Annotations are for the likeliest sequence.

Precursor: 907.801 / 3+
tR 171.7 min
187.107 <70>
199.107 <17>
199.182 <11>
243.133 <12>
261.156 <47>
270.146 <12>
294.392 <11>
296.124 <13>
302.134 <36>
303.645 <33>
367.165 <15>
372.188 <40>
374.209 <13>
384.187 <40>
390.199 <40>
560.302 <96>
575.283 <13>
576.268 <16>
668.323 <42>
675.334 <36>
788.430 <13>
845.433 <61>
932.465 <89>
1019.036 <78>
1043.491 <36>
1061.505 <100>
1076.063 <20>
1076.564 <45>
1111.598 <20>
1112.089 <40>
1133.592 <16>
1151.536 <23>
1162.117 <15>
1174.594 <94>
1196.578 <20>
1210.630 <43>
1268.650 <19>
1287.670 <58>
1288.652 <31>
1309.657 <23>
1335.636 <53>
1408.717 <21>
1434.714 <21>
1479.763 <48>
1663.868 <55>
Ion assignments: no ion series assigned
Shortlist: no reliable match

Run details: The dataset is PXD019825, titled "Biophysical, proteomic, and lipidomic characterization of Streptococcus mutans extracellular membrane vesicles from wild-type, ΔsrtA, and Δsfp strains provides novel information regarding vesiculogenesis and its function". Taxonomy: Streptococcus mutans serotype C. Sample details: material: cytoplasmic membrane; medium: Terleckyj defined medium; genotype: sfp deletion. Digest: trypsin. The mass spectrometer used for acquisition was Q Exactive HF.